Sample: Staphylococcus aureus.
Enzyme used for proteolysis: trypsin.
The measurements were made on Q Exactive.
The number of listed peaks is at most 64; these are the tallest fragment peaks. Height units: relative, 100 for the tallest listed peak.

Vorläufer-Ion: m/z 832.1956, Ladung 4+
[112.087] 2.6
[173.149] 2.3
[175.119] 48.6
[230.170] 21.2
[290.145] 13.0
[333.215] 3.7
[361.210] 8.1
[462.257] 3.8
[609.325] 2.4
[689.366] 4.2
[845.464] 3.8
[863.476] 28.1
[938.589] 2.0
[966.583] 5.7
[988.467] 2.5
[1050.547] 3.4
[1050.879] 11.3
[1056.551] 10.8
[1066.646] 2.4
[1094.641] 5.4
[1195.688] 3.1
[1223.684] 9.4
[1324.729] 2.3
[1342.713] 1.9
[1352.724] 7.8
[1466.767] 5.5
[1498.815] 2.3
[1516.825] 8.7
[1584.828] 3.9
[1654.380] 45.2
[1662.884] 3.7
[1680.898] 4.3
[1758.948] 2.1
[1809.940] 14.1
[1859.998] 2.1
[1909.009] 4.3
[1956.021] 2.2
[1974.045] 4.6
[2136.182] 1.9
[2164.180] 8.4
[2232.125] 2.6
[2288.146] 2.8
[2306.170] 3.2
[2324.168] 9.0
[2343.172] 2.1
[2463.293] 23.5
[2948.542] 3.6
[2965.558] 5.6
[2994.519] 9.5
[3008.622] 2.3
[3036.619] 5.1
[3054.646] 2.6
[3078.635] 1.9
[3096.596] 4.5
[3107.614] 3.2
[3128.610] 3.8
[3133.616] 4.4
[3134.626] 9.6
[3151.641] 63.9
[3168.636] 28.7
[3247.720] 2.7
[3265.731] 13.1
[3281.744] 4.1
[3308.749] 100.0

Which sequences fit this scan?
1. [TMT6plex]-MTFK[TMT6plex]QEENTIEVVRPSDSK[TMT6plex]EDR | confident, 99%

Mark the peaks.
{"112.087": "imm(R-NH3)", "175.119": "y1", "230.170": "cleaved tag", "290.145": "y2", "333.215": "a1", "361.210": "b1", "462.257": "b2", "609.325": "b3", "689.366": "int(DSK[TMT6plex]E)", "845.464": "y5-H2O", "863.476": "y5", "938.589": "a4", "966.583": "b4", "1066.646": "a5", "1094.641": "b5", "1195.688": "a6", "1223.684": "b6", "1324.729": "a7", "1352.724": "b7", "1466.767": "b8", "1498.815": "y11-H2O", "1516.825": "y11", "1662.884": "b10-H2O", "1680.898": "b10", "1758.948": "y13", "1809.940": "b11", "1859.998": "y14", "1909.009": "b12", "1956.021": "y15-H2O", "1974.045": "y15", "2136.182": "a14", "2164.180": "b14", "2232.125": "y17", "2343.172": "y18-NH3", "2463.293": "b17", "2948.542": "y21-NH3", "2965.558": "y21", "3008.622": "a20", "3036.619": "b20", "3133.616": "b21-H2O", "3134.626": "b21-NH3", "3151.641": "b21"}